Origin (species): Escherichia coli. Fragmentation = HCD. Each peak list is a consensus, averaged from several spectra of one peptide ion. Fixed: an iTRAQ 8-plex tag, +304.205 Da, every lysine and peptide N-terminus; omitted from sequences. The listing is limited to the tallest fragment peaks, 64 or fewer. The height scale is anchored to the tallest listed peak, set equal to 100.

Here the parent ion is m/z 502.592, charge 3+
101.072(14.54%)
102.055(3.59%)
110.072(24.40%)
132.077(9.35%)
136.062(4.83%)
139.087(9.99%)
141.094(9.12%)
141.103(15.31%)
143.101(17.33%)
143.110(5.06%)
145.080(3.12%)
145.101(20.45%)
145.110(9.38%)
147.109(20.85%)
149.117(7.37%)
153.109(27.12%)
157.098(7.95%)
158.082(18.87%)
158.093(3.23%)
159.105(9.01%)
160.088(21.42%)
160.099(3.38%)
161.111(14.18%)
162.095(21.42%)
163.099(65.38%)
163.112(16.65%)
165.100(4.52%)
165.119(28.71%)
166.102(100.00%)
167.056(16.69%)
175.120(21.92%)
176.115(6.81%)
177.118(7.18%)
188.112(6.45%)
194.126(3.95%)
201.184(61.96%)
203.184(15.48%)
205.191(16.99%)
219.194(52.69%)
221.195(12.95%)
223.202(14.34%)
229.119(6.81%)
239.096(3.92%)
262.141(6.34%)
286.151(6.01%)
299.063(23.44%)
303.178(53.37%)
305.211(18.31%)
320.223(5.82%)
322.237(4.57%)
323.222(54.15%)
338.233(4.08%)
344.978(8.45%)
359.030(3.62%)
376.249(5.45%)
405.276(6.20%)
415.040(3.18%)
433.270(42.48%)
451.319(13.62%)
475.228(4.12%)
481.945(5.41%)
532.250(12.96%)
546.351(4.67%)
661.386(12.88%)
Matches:
#1 QIDANQGGN[Deamidated]QR	0.99
Molecular formula: C53[13C]7H100N21[15N]O23 | Share of listed intensity explained: 18% | Protein match: Protein YdgH (ydgH, P76177)
Fragment assignments:
  303.178 y2
  433.270 b1
  175.120 y1
  305.211 cleaved tag
  101.072 imm Q
  532.250 y5
  661.386 b3
  405.276 a1
  286.151 y2-NH3
  475.228 y4
  158.093 y1-NH3